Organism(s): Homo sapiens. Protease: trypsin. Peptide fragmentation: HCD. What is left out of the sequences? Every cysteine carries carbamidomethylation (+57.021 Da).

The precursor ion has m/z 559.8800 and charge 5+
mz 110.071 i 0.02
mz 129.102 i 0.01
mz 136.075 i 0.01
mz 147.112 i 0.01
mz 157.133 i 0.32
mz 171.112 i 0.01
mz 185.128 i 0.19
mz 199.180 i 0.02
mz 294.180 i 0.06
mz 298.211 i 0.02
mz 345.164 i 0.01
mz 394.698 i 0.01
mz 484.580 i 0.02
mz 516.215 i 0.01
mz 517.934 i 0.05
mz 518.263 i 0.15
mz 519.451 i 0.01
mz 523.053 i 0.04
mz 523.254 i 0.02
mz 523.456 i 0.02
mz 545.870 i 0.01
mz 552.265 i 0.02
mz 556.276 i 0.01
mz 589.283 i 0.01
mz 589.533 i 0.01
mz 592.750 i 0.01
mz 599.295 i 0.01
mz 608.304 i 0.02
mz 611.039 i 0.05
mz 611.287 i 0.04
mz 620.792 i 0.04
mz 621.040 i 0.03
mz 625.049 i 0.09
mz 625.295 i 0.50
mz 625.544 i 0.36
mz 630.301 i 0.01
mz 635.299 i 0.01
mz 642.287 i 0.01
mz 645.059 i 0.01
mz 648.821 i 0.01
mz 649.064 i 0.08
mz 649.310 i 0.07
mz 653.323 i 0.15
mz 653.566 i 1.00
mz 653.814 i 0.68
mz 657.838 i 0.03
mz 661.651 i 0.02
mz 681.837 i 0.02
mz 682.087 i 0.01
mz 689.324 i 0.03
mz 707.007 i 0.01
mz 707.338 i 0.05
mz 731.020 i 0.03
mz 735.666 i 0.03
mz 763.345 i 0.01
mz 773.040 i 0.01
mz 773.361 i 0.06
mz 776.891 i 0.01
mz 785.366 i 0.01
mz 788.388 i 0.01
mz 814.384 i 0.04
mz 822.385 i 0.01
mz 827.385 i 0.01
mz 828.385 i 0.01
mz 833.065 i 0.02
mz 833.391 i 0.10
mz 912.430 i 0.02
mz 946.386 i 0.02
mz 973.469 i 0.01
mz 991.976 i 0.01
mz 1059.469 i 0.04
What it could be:
1. ALLGSYAHSVEDTHVQIGQVHEEFK at M+1: 55%
2. ALLGSYAHSVEDTHVQ[Deamidated]IGQVHEEFK: 30%
3. something unlisted: 15%
Measured neutral mass: 2794.364 Da (M+1 peak)
Annotated peaks for the leading candidate:
110.071  imm. H
129.102  y1-H2O
136.075  imm. Y
147.112  y1
157.133  a2
185.128  b2
294.180  y2
298.211  b3
345.164  y5^2
394.698  y6^2
517.934  y13^3
552.265  y4
556.276  y14^3
599.295  y15^3
689.324  y5
707.007  y18^3
707.338  y18^3+i
788.388  y6
833.065  y22^3
973.469  y8